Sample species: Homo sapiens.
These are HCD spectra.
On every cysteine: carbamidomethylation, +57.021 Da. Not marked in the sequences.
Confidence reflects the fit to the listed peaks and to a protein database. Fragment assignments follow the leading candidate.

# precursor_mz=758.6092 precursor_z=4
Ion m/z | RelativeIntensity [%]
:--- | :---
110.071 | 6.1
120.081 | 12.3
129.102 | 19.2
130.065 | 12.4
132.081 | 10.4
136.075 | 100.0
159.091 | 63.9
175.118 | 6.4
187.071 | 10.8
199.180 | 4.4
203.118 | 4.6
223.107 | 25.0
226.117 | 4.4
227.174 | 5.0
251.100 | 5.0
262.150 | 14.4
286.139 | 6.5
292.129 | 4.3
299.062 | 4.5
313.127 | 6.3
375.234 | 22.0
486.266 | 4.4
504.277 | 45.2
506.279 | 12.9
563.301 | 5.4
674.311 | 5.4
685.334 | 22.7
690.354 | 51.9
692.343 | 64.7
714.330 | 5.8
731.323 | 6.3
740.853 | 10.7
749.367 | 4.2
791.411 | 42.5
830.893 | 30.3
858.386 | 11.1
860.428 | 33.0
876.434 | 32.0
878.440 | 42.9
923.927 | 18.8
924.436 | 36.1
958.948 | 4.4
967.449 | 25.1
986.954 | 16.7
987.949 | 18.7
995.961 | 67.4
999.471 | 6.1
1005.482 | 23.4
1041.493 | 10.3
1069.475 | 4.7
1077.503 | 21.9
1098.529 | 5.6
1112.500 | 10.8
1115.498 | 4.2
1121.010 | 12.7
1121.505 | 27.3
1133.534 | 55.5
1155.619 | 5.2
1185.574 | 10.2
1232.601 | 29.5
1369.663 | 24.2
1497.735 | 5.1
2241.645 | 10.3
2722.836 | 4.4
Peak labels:
175.118 → y1+ +R
262.150 → y2+ +S
375.234 → y3+ +L
504.277 → y4+ +E
690.354 → y5+ +W
876.434 → y6+ +W
1005.482 → y7+ +E
1133.534 → y8+ +Q
1232.601 → y9+ +V
1369.663 → y10+ +H
685.334 → y10++
1497.735 → y11+ +Q
749.367 → y11++
830.893 → y12++ +Y
923.927 → y13++ +W
967.449 → y14++ +S
995.961 → y15++ +G
1077.503 → y16++ +Y
1121.010 → y17++ +S
506.279 → b4+
563.301 → b5+ +G
692.343 → b6+ +E
791.411 → b7+ +V
878.440 → b8+ +S
1041.493 → b9+ +Y
1098.529 → b10+ +G
486.266 → y4-H2O+
740.853 → y11-NH3++
958.948 → y14-NH3++
986.954 → y15-H2O++
1112.500 → y17-NH3++
860.428 → b8-H2O+
187.071 → int GE
223.107 → int SY-CO
251.100 → int SY
286.139 → int VGE
292.129 → int YQ
110.071 → immonium H
120.081 → immonium F
136.075 → immonium Y
159.091 → immonium W
924.436 → y13++ isotope
1121.505 → y17++ isotope
Suggested sequence: KFMVGEVSYGSWYQHVQEWWELSR
Certainty: 0.99
Mods: none
Formula: C142H195N35O38S
Calculated monoisotopic mass: 3030.4123 Da
Error: -1.5 ppm
Bonds covered: 20 of 23
From protein: Sulfotransferase 1A1 (SULT1A1, P50225)
Position in protein: 161-184
Organism: Homo sapiens